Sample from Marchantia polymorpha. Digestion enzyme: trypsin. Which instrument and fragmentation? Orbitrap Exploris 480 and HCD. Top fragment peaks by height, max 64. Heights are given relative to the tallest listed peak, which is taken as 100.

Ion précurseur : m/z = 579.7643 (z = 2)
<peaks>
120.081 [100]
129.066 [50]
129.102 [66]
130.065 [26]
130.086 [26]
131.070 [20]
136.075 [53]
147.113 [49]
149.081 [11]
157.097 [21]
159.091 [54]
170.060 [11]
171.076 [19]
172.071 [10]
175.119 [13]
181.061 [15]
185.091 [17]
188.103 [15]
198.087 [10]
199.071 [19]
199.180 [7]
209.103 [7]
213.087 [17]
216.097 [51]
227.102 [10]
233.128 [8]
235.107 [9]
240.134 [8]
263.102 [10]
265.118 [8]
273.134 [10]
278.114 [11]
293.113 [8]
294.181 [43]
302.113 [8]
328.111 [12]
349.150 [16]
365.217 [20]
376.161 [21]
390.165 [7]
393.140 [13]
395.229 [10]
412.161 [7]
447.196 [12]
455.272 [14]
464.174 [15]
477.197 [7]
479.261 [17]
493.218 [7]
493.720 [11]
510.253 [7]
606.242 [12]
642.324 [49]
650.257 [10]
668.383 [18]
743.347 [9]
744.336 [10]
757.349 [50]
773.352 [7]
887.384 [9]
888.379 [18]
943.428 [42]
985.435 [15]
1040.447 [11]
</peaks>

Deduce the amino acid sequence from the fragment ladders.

The precursor is at m/z 579.7643, its charge is 2+, and its neutral mass is 1157.514 Da.

Reading from the C-terminal end, the y series starts at water plus a proton (19.018):
y1 147.113: +128.095 = K
y2 294.181: +147.068 = F
y3 365.217: +71.036 = A
y4 479.261: +114.044 = N
y5 642.324: +163.063 = Y
y6 757.349: +115.025 = D
y7 943.428: +186.079 = W
Final y -> MH+: 215.09 = a gap, perhaps N + T, or Q + S

Combined: {215.09}WDYNAFK. These steps give only the mass of each gap.

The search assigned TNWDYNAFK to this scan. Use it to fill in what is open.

TN weighs 215.091, for the gap of 215.09.
Whole peptide: calculated 1157.514 Da, measured 1157.514.

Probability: 99%
Fragment ions:
ion	m/z
F immonium	120.081
y1-H2O	129.102
y1-NH3	130.086
Y immonium	136.075
y1	147.113
W immonium	159.091
a2	188.103
b2-H2O	198.087
b2-NH3	199.071
b2	216.097
y4^2+	240.134
int. YN	278.114
y2	294.181
int. WD	302.113
int. YNA	349.150
y3	365.217
int. DYN	393.140
int. DYNA	464.174
y4	479.261
y5	642.324
y6	757.349
y7	943.428
y8-NH3	1040.447